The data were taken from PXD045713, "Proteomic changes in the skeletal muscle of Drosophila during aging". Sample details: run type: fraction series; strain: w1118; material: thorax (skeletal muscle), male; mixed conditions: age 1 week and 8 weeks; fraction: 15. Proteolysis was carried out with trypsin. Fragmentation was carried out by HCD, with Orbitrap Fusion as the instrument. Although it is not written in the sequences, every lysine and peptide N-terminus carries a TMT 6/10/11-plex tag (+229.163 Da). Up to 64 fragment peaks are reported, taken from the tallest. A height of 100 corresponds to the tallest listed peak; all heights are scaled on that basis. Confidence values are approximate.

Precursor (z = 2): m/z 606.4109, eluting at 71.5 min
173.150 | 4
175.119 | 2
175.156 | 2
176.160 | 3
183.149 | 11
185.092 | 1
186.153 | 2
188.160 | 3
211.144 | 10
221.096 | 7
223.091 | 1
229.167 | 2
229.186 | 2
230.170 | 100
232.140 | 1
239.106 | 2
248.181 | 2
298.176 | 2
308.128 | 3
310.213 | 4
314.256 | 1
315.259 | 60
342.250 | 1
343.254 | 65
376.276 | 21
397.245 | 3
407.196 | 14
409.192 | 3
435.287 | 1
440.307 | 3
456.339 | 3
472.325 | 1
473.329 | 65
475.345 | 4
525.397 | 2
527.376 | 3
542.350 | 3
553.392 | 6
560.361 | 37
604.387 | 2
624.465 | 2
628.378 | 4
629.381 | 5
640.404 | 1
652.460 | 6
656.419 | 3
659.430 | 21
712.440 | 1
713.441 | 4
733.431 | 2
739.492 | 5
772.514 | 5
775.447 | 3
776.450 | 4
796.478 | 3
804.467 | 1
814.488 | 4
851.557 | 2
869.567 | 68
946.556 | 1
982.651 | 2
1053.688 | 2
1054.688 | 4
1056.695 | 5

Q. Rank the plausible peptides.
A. IPIVSPK
Match confidence: high, 99%

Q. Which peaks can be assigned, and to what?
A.
m/z 376.28: y1
m/z 473.33: y2
m/z 560.36: y3
m/z 659.43: y4
m/z 772.51: y5
m/z 869.57: y6
m/z 435.29: y6++
m/z 343.25: b1
m/z 440.31: b2
m/z 553.39: b3
m/z 652.46: b4
m/z 739.49: b5
m/z 542.35: y3-H2O
m/z 851.56: y6-H2O
m/z 315.26: a1
m/z 525.40: a3
m/z 624.47: a4
m/z 183.15: internal-PI-CO
m/z 185.09: internal-SP
m/z 211.14: internal-PI
m/z 310.21: internal-PIV
m/z 397.25: internal-PIVS
m/z 230.17: intact tag
Probable co-eluting peptide: LIAEGTVTAEEVK/3 at m/z 606.69, with b2 456.34, y2 475.35, b3 527.38, y3 604.39, b4 656.42, b5 713.44, y4 733.43, y5 804.47, b6 814.49